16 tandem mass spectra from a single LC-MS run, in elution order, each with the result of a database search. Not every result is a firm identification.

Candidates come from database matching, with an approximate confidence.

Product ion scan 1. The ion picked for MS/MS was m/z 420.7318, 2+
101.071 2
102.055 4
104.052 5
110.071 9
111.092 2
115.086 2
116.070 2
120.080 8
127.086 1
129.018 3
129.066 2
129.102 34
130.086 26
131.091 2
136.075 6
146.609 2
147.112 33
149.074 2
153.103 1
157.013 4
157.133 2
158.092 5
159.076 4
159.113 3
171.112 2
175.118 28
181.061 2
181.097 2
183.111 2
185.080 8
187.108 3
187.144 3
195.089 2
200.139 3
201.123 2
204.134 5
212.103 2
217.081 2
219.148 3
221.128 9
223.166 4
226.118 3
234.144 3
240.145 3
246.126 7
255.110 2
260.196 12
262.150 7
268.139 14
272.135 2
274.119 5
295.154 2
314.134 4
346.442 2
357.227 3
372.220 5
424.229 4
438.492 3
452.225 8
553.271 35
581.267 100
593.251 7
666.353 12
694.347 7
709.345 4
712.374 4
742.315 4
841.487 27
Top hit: unknown

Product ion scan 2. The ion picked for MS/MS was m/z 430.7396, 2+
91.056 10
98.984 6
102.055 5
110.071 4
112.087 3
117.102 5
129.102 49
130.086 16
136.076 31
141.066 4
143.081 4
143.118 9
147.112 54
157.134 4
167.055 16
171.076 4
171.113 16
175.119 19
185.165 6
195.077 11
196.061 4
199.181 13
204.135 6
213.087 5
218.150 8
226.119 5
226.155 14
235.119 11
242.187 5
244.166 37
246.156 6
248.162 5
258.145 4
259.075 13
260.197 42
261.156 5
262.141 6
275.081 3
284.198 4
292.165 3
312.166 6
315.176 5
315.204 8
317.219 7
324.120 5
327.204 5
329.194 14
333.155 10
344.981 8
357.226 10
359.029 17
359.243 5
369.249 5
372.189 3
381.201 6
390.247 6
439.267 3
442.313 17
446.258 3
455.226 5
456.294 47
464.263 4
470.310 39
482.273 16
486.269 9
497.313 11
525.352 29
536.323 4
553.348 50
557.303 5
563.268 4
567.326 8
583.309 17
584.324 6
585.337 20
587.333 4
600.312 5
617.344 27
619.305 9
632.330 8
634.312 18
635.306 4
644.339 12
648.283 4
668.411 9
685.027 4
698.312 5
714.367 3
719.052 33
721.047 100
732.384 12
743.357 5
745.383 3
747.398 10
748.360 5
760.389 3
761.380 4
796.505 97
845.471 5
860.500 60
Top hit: no peptide assigned

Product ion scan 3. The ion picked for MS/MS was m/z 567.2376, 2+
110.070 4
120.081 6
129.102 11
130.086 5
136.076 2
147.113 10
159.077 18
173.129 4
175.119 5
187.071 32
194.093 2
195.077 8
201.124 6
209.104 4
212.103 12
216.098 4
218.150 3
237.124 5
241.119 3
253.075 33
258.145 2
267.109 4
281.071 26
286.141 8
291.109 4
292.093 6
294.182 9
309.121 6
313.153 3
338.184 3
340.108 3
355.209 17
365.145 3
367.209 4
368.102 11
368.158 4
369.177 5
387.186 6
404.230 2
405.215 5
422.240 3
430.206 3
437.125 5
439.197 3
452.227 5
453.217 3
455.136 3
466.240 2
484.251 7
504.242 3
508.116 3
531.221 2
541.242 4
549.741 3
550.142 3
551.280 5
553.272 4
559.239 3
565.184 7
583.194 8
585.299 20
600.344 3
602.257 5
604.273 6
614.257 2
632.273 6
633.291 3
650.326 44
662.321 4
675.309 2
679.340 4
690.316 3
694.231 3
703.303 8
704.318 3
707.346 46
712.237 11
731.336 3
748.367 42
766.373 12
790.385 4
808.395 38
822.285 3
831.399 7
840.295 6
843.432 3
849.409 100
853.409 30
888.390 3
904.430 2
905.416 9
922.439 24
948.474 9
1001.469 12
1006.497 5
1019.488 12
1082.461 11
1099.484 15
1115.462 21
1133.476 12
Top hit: C[Pyro-carbamidomethyl]HSSQEQFK
Confidence: 75%
Could also be: none found
Matched peaks: 748.367 = y6-H2O; 253.075 = a2; 853.409 = y7; 281.071 = b2; 766.373 = y6; 1133.476 = parent; 712.237 = b6; 368.102 = b3; 129.102 = y1-H2O; 147.113 = y1; 294.182 = y2; 583.194 = b5; 565.184 = b5-H2O; 840.295 = b7; 120.081 = imm(F); 130.086 = y1-NH3; 437.125 = b4-H2O; 405.215 = y3-NH3; 551.280 = y4; 110.070 = imm(H); 679.340 = y5; 662.321 = y5-NH3; 455.136 = b4; 694.231 = b6-H2O; 822.285 = b7-H2O; 422.240 = y3; 340.108 = a3; 404.230 = y3-H2O

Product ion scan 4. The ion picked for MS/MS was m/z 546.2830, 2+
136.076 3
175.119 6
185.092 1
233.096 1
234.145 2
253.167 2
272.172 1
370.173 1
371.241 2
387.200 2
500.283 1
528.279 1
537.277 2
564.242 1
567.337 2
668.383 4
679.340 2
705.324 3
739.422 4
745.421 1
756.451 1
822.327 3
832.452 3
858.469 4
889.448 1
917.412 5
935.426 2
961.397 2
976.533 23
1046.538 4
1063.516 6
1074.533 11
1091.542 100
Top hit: N[Deamidated]GYATGRPVR
Confidence: 80%
Could also be: none found
Matched peaks: 976.533 = y9; 175.119 = y1; 668.383 = y6-NH3; 739.422 = y7-NH3; 136.076 = imm(Y); 567.337 = y5-NH3; 371.241 = y3; 537.277 = parent-H2O++; 756.451 = y7

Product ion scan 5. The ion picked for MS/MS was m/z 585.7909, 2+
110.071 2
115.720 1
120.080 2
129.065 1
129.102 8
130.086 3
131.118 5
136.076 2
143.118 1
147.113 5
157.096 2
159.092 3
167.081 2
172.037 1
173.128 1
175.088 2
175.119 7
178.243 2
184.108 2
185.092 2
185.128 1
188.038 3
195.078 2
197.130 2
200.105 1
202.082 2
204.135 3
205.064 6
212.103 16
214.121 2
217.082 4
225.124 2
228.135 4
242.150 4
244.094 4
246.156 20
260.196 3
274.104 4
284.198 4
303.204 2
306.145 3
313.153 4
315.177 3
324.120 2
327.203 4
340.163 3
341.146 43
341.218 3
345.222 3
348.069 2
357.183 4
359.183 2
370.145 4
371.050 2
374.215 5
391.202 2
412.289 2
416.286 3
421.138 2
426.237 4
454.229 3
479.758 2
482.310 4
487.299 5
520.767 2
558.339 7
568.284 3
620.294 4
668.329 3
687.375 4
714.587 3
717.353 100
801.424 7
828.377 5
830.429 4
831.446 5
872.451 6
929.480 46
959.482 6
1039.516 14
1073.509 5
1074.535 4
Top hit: PNEIPSATDAR
Confidence: 99%
Could also be: none found
Modified residues: none; Chemical formula: C48H79N15O19; Protein: Cytochrome c oxidase subunit 5B, mitochondrial (g.915, A0A1B6F9C3); Protein positions: 69-79
Matched peaks: 717.353 = y7; 341.146 = b3; 246.156 = y2; 212.103 = b2; 175.119 = y1; 959.482 = y9; 1073.509 = y10; 830.429 = y8; 620.294 = y6; 426.237 = a4; 313.153 = a3; 244.094 = int(NE); 217.082 = int(TD); 454.229 = b4; 324.120 = b3-NH3; 184.108 = a2; 167.081 = int(PS-H2O); 359.183 = y7++; 195.078 = b2-NH3; 185.092 = int(PS); 157.096 = int(PS-CO)

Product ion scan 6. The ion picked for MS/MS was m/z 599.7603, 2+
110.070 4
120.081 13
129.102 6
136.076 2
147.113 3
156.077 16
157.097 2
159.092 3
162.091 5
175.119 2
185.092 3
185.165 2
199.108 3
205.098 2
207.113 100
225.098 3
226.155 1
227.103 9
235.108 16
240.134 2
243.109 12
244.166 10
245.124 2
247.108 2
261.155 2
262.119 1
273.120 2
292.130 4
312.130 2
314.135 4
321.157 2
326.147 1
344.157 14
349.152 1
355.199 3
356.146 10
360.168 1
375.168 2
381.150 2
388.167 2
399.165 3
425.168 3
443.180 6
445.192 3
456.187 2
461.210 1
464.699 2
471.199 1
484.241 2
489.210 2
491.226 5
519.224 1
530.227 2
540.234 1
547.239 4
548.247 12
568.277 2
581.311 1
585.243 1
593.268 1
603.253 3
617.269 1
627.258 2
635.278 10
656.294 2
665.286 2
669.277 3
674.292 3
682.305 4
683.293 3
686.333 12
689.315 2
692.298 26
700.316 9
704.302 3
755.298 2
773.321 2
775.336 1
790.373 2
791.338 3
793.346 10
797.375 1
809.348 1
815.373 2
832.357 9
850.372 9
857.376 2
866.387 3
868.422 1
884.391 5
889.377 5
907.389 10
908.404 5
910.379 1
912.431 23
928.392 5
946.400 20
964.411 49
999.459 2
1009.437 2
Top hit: SFGGGTGSGFTSH
Confidence: 99%
Could also be: none found
Modified residues: none; Chemical formula: C51H71N15O19; Protein: Tubulin alpha chain (g.28704, A0A1B6G5S4); Protein positions: 142-154
Matched peaks: 207.113 = a2; 964.411 = y11; 692.298 = y7; 946.400 = y11-H2O; 156.077 = y1; 235.108 = b2; 344.157 = y3; 120.081 = imm(F); 548.247 = y5; 243.109 = y2; 635.278 = y6; 907.389 = y10; 793.346 = y8; 832.357 = y9-H2O; 850.372 = y9; 491.226 = y4; 889.377 = y10-H2O; 547.239 = y12-H2O++; 292.130 = b3; 110.070 = imm(H); 445.192 = y10-H2O++; 225.098 = y2-H2O; 674.292 = y7-H2O; 205.098 = int(FG); 273.120 = int(GGGT); 321.157 = a4; 489.210 = b6-H2O; 775.336 = y8-H2O; 326.147 = y3-H2O; 262.119 = int(FGG); 617.269 = y6-H2O; 349.152 = b4

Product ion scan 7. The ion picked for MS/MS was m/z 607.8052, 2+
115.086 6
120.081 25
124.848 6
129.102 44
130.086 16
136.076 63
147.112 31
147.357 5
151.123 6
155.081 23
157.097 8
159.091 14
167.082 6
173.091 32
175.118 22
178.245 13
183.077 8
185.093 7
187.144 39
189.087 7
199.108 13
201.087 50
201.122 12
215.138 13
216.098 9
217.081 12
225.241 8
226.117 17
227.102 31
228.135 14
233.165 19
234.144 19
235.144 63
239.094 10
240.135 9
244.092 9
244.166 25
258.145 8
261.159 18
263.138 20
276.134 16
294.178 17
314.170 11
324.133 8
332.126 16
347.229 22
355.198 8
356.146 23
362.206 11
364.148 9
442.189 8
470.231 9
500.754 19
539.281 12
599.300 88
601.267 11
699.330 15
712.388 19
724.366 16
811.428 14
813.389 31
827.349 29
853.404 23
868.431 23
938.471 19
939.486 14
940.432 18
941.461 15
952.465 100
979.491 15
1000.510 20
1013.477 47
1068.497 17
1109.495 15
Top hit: YVVEQADLQK, carrying a sodium ion in place of a proton (+21.982 Da) at an undetermined site
Confidence: 90%
Could also be: none found
Protein: PPIase cyclophilin-type domain-containing protein (g.29713, A0A1B6EKL9); Protein positions: 92-101
Matched peaks: 952.465 = y8; 599.300 = parent-NH3++; 136.076 = imm(Y); 235.144 = a2; 129.102 = y1-H2O; 147.112 = y1; 827.349 = b7; 853.404 = y7; 263.138 = b2; 940.432 = b8; 1068.497 = b9; 130.086 = y1-NH3; 724.366 = y6; 362.206 = b3; 258.145 = y2-NH3

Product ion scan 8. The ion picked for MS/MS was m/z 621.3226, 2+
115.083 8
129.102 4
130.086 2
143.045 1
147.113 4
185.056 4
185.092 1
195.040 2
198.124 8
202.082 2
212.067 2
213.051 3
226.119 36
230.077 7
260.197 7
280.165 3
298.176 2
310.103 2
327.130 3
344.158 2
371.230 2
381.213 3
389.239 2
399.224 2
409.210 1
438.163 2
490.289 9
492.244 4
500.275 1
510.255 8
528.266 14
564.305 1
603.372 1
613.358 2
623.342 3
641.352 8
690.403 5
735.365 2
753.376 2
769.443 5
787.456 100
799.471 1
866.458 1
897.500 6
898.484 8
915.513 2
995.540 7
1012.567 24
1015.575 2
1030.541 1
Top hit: DNPQPSITE[Methyl]VK
Confidence: 50%
Could also be: none found
Matched peaks: 787.456 = y7; 226.119 = int(PQ); 1012.567 = y9; 490.289 = y4; 641.352 = int(PSITE[Methyl]V); 898.484 = y8-NH3; 198.124 = int(PQ-CO); 230.077 = b2; 995.540 = y9-NH3; 897.500 = y8-H2O; 690.403 = y6; 769.443 = y7-H2O; 129.102 = y1-H2O; 147.113 = y1; 327.130 = b3; 213.051 = b2-NH3; 280.165 = int(PSI-H2O); 438.163 = b4-NH3; 399.224 = int(PSIT); 212.067 = b2-H2O; 298.176 = int(PSI); 310.103 = b3-NH3; 130.086 = y1-NH3; 202.082 = a2; 915.513 = y8; 389.239 = y3; 371.230 = y3-H2O; 603.372 = y5; 185.092 = int(PS)

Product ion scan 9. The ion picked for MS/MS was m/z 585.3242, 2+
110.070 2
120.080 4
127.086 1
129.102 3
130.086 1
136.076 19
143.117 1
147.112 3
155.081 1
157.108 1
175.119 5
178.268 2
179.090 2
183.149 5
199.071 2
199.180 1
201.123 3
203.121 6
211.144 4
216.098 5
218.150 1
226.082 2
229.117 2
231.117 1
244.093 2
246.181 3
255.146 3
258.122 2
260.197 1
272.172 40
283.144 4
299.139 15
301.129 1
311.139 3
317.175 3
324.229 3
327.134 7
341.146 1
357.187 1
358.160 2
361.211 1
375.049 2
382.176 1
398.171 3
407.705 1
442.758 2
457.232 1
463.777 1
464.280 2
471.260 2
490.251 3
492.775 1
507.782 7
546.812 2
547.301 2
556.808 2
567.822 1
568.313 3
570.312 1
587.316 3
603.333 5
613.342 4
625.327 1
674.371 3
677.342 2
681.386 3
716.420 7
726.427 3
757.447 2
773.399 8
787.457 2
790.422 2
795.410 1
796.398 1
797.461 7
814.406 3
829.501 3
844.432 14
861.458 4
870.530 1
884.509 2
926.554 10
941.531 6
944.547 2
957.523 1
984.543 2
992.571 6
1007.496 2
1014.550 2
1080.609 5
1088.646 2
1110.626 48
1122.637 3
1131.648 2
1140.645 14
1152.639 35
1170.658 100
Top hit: no confident match

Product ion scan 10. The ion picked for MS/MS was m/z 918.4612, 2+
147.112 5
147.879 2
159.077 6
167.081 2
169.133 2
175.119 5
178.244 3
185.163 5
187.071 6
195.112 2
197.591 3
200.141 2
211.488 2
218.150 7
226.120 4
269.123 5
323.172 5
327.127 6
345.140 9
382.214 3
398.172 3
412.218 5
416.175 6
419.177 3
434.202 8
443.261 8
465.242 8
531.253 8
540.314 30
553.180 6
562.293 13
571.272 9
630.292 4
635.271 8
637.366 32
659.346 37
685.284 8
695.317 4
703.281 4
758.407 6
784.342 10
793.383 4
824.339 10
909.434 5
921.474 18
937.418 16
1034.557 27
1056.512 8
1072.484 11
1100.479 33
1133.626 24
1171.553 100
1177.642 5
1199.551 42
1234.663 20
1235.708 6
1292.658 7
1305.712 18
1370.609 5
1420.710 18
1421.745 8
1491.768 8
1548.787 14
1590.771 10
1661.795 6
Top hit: no peptide assigned

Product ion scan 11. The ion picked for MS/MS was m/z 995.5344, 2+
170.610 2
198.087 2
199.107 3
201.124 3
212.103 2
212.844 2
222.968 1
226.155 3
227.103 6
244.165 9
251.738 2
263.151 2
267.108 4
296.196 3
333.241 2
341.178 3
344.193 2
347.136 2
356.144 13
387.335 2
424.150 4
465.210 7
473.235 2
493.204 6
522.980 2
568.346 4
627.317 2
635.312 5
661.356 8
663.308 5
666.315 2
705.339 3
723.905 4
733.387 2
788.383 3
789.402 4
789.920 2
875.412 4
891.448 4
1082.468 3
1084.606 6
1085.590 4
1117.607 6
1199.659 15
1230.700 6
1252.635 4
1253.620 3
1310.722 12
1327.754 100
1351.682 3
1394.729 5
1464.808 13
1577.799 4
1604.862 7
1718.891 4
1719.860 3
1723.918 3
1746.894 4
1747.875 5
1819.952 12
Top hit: VAPEEHPILLTEAPLNPK and a sodium ion in place of a proton (+21.982 Da), position not fixed by the fragments
Confidence: 90%
Could also be: none found
Protein: Actin (g.14203, A0A1B6EXE0); Protein positions: 97-114
Matched peaks: 1327.754 = y12; 356.144 = int(PEE); 1464.808 = y13; 1819.952 = y16; 1310.722 = y12-NH3; 244.165 = y2; 227.103 = int(PE); 493.204 = int(PEEH); 1117.607 = y10; 1230.700 = y11; 635.312 = a6; 663.308 = b6; 723.905 = y13-H2O++; 891.448 = y8; 568.346 = y5; 1746.894 = b16; 267.108 = int(EH); 1718.891 = a16; 1351.682 = b12; 199.107 = int(PE-CO); 226.155 = y2-H2O; 341.178 = y3-NH3; 212.103 = int(NP)

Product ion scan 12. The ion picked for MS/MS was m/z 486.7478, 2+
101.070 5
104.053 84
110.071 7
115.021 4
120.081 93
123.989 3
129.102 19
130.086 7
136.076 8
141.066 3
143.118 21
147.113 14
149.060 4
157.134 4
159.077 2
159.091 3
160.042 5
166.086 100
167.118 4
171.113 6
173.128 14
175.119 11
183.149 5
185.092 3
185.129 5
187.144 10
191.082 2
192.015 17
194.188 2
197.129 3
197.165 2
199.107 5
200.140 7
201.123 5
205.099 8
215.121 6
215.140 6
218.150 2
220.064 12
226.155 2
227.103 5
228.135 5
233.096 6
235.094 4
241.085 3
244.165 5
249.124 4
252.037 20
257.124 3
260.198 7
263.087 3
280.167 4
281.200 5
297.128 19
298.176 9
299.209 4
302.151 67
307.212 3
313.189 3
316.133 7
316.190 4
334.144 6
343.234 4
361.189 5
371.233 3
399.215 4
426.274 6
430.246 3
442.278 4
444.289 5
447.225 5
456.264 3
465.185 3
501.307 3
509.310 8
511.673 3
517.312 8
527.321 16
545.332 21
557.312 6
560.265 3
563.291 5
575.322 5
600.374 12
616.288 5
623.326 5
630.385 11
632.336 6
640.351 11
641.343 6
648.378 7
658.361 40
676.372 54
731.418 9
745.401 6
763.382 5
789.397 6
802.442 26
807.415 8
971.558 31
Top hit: KTLTTMMF
Confidence: 98%
Could also be: none found
Modified residues: none; Chemical formula: C43H73N9O12S2; Protein: Uncharacterized protein (g.14810, A0A1B6EMM2); Protein positions: 39-46
Matched peaks: 166.086 = y1; 120.081 = imm(F); 104.053 = imm(M); 676.372 = b6; 658.361 = b6-H2O; 545.332 = b5; 297.128 = y2; 527.321 = b5-H2O; 187.144 = int(TL-CO); 298.176 = int(TLT-H2O); 205.099 = int(TM-CO); 807.415 = b7; 648.378 = a6; 316.133 = int(TTM-H2O); 233.096 = int(TM); 789.397 = b7-H2O; 215.140 = int(TL); 426.274 = b4-H2O; 334.144 = int(TTM); 444.289 = b4; 447.225 = int(LTTM); 316.190 = int(TLT); 343.234 = b3; 235.094 = int(MM-CO); 465.185 = int(TTMM); 197.129 = int(TL-H2O); 263.087 = int(MM)

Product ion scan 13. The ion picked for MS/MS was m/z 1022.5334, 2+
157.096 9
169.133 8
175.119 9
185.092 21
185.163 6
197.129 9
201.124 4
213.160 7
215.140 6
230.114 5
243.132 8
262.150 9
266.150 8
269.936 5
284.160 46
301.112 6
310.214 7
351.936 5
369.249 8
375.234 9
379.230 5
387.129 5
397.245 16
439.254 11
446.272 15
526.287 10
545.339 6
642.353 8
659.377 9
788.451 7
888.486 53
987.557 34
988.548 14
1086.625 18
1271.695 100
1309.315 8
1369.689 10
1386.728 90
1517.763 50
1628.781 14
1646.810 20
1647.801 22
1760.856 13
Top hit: SPVLEMN[Deamidated]GQVVTQNVAISR isolated at M+1
Confidence: 90%
Could also be: none found
Modified residues: deamidation on N7; Chemical formula: C86H147N25O30S; Protein: glutathione transferase (g.26286, A0A1B6FCA1); Protein positions: 76-94
Matched peaks: 1271.695 = y12; 1386.728 = y13; 888.486 = y8; 1517.763 = y14; 284.160 = b3; 987.557 = y9; 1647.801 = y15 iso1; 185.092 = b2; 1646.810 = y15; 1086.625 = y10; 397.245 = b4; 446.272 = y4; 439.254 = int(PVLE); 1369.689 = y13-NH3; 526.287 = b5; 197.129 = int(PV); 375.234 = y3; 175.119 = y1; 262.150 = y2; 659.377 = y6; 157.096 = a2; 642.353 = y6-NH3; 266.150 = b3-H2O; 243.132 = int(LE); 369.249 = a4; 169.133 = int(PV-CO); 213.160 = int(VL); 310.214 = int(PVL); 545.339 = y5; 185.163 = int(VL-CO); 215.140 = int(LE-CO); 301.112 = int(N[Deamidated]GQ); 379.230 = b4-H2O; 230.114 = int(TQ); 201.124 = int(VT)

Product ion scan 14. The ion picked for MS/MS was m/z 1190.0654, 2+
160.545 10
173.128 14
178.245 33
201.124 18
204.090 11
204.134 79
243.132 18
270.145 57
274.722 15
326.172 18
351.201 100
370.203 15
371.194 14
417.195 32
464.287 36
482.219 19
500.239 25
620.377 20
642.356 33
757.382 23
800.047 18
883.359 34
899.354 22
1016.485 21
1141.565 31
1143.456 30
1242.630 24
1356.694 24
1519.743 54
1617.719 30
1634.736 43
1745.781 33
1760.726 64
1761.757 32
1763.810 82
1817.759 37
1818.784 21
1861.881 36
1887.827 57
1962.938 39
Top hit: SSIETVEDYNLIEEDGVLFGK + a sodium ion in place of a proton (+21.982 Da) (site open)
Confidence: 40%
Could also be: none found
Matched peaks: 351.201 = y3; 204.134 = y2; 270.145 = b3-H2O; 1962.938 = y17; 464.287 = y4; 1861.881 = y16; 1745.781 = y15-NH3; 417.195 = b4; 500.239 = b5-H2O; 757.382 = y7; 620.377 = y6

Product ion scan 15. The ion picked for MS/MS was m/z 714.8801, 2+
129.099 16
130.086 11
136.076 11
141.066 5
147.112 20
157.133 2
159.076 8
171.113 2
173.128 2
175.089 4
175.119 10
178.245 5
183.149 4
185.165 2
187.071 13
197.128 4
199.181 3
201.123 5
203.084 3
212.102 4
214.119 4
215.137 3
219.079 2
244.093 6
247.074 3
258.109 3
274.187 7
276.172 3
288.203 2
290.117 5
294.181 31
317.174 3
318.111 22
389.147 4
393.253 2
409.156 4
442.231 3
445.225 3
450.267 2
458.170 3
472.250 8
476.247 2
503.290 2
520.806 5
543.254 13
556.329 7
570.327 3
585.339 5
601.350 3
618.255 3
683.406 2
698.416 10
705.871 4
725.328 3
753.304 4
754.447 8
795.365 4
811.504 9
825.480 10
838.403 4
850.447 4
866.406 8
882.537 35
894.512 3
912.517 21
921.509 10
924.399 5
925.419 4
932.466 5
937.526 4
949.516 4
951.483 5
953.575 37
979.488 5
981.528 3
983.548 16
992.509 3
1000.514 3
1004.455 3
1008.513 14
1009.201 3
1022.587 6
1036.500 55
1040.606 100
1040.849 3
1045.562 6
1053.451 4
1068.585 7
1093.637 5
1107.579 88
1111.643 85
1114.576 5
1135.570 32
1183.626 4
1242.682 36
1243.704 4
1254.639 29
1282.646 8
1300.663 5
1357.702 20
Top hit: unassigned

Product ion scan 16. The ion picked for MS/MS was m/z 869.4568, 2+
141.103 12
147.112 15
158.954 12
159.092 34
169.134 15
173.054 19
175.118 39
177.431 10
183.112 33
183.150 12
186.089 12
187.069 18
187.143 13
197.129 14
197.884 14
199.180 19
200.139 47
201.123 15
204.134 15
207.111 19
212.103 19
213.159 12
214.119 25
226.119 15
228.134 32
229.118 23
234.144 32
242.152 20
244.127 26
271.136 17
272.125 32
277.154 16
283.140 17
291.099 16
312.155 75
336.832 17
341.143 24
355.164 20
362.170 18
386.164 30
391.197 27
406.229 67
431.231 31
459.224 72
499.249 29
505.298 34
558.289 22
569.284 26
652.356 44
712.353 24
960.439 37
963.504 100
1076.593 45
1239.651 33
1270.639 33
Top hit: N[Deamidated]GVNLYLPVDFVTASK
Confidence: 95%
Could also be: none found
Modified residues: deamidation on N1; Chemical formula: C80H124N18O25
Matched peaks: 963.504 = y9; 312.155 = int(PVD); 459.224 = int(PVDF); 406.229 = y4; 1076.593 = y10; 652.356 = y6; 505.298 = y5; 1239.651 = y11; 272.125 = b3; 234.144 = y2; 386.164 = b4; 499.249 = b5; 391.197 = int(NLY); 244.127 = a3; 558.289 = int(PVDFV); 173.054 = b2; 362.170 = int(VDF); 271.136 = int(GVN); 147.112 = y1

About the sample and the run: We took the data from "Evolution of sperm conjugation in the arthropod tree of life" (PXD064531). The study traces how sperm conjugation evolved across arthropods and uses comparative proteomics of spermatostyles (sperm conjugate structures) from true bugs to test for molecular convergence with beetles. Spermatostyles pooled from several males were prepared in two replicate samples per species, each split into four gel slices. Experimental condition: organism: Cuerna striata; material: spermatostyles (pooled from several males); extract: SDS-PAGE gel slice, in-gel tryptic digest; fraction: gel slice 3. The sample was digested using trypsin. Data were collected on Orbitrap Fusion Lumos.